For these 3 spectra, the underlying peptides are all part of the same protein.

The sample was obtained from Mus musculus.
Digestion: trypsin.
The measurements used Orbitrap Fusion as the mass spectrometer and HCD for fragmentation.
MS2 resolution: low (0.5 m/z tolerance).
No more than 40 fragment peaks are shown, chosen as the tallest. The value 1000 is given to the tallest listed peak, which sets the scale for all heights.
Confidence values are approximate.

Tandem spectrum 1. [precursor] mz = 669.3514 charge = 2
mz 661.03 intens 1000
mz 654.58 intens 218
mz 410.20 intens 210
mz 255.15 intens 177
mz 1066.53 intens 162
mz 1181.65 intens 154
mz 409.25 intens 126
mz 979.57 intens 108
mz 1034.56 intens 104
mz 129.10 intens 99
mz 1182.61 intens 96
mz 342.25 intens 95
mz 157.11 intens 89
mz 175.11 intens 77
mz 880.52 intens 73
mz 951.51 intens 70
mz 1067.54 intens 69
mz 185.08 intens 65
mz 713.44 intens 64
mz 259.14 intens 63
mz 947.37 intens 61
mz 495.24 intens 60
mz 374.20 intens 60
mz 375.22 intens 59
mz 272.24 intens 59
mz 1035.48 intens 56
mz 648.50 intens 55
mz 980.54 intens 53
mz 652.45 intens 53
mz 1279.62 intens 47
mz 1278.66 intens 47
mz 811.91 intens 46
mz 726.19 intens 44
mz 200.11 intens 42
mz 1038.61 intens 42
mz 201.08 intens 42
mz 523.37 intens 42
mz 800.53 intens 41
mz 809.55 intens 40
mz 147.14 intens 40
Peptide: RFSFSPSAVSPR, probability 99%
Interpreted peaks: 129.10 [a_1] | 157.11 [y_1-H2O] | 175.11 [y_1] | 255.15 [y_2-NH3] | 272.24 [y_2] | 342.25 [y_3-NH3] | 374.20 [b_3-NH3] | 713.44 [y_7] | 800.53 [y_8] | 809.55 [b_7] | 880.52 [b_8] | 951.51 [a_9] | 979.57 [b_9] | 980.54 [b_9 M+1] | 1034.56 [y_10] | 1035.48 [y_10 M+1] | 1038.61 [a_10] | 1066.53 [b_10] | 1067.54 [b_10 M+1] | 1181.65 [y_11] | 1182.61 [y_11 M+1]

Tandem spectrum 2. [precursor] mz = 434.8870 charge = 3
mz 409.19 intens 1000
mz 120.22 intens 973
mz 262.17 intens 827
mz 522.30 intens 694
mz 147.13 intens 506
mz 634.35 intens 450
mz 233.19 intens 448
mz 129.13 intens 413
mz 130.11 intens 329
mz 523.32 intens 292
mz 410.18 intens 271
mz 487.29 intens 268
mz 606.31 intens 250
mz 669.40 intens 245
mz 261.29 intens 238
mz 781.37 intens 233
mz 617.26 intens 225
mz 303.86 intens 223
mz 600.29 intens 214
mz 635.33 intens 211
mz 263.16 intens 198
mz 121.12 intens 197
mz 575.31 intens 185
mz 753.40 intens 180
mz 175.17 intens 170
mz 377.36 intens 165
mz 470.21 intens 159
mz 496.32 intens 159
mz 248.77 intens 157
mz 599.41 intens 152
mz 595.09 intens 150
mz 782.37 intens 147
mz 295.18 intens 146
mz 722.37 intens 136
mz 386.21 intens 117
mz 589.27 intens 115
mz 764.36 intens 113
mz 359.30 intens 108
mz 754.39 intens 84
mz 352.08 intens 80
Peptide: NDRTFFLFDK, probability 99%
Interpreted peaks: 120.22 [imm F] | 129.13 [y_1-H2O] | 147.13 [y_1] | 262.17 [y_2] | 386.21 [b_3] | 409.19 [y_3] | 410.18 [y_3 M+1] | 470.21 [b_4-NH3] | 487.29 [b_4] | 522.30 [y_4] | 523.32 [y_4 M+1] | 595.09 [y_9 2+] | 634.35 [b_5] | 635.33 [b_5 M+1] | 669.40 [y_5] | 781.37 [b_6] | 782.37 [b_6 M+1]

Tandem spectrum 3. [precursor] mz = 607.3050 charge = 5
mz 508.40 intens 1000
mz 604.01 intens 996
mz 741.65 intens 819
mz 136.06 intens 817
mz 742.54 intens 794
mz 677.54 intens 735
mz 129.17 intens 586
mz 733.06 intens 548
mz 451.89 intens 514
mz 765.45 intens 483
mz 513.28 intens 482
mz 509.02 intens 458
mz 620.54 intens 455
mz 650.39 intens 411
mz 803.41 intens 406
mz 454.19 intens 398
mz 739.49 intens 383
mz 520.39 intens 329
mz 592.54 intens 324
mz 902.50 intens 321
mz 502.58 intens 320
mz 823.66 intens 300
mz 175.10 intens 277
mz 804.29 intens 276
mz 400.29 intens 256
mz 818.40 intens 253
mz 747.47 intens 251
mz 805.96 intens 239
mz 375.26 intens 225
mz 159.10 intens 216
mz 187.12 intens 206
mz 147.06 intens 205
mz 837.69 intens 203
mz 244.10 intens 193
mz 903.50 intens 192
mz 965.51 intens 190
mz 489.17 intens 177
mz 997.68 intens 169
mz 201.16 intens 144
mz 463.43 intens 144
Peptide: DRQLLDKIKNYYENAEHHDAGFSIR, probability 99%
Interpreted peaks: 136.06 [imm Y] | 175.10 [y_1] | 244.10 [a_2] | 375.26 [y_3] | 400.29 [b_3] | 451.89 [y_8 2+ or y_12 3+] | 513.28 [b_4] | 520.39 [y_9 2+] | 620.54 [y_11 2+] | 650.39 [y_6] | 677.54 [y_12 2+] | 747.47 [y_7-H2O] | 765.45 [y_7] | 803.41 [y_20 3+] | 823.66 [y_14 2+] | 902.50 [y_8] | 903.50 [y_8 M+1] | 965.51 [b_8-NH3] | 997.68 [b_16 2+]

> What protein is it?
Pleckstrin homology domain-containing family G member 3 (Plekhg3, Q4VAC9).

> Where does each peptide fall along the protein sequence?
NDRTFFLFDK (316-325), DRQLLDKIKNYYENAEHHDAGFSIR (834-858), RFSFSPSAVSPR (1132-1143).

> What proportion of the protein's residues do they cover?
Out of 1341 residues, 47; that is 4%.